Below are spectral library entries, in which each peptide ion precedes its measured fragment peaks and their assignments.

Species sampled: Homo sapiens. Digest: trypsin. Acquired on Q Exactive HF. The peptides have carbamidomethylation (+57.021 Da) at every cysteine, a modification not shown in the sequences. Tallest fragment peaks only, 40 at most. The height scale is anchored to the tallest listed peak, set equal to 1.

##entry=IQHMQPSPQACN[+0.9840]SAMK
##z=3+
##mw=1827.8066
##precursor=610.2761
# m/z,intensidade,atribuição
129.102,0.38,y1-H2O
130.065,0.07,
136.076,0.09,
147.113,0.14,y1
157.097,0.12,PS-CO internal
175.119,0.09,
185.092,0.08,PS internal
210.025,0.22,
226.119,0.24,QP internal
239.095,0.24,
278.153,0.08,y2
299.062,0.20,
319.658,0.07,b5++
355.070,1.00,
368.186,0.07,b6++
373.080,0.11,
379.209,0.21,b3
389.189,0.08,
397.165,0.14,QHM internal
411.699,0.13,b7++
415.037,0.08,
418.994,0.07,
436.223,0.24,y4
495.705,0.13,y9-NH3++
498.265,0.07,
504.218,0.45,y9++
510.251,0.13,b4
551.250,0.19,y5
572.212,0.07,PQACN[+0.9840] internal
638.308,0.50,b5
711.279,0.20,y6
713.439,0.07,
756.955,0.07,
782.318,0.38,y7
804.382,0.14,b7-H2O
822.393,0.15,b7
893.349,0.10,y8-NH3
910.375,0.09,y8
972.389,0.08,
1007.429,0.48,y9
Match confidence: 0.99

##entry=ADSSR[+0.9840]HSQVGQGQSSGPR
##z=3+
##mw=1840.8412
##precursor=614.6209
# m/z,intensidade,atribuição
129.066,0.07,
141.066,0.25,
159.076,0.22,a2
169.061,0.09,b2-H2O
175.119,0.06,y1
186.087,0.24,GQ internal
187.071,0.38,b2
225.098,0.06,HS internal
239.971,0.07,
329.192,0.16,y3
353.156,0.06,HSQ internal
380.172,0.06,
399.696,0.11,y8-H2O++
416.225,0.21,y4
426.682,0.07,b8-H2O++
427.177,0.07,b8-NH3++
435.688,0.08,b8++
462.713,0.06,
471.227,0.08,
503.257,0.61,y5
631.315,0.21,y6
654.313,0.10,y13-NH3++
662.820,0.21,y13++
671.311,0.09,y7-NH3
684.303,0.06,
688.336,1.00,y7
799.364,0.09,y8-NH3
816.394,0.25,y8
819.884,0.09,y16-NH3++
828.393,0.11,y16++
852.361,0.07,b8-H2O
853.346,0.10,b8-NH3
856.390,0.20,y9-NH3
870.370,0.17,b8
873.416,0.66,y9
952.415,0.08,b9-NH3
969.435,0.09,b9
972.484,0.14,y10
1026.459,0.08,b10
1187.580,0.06,y12
Match confidence: 0.90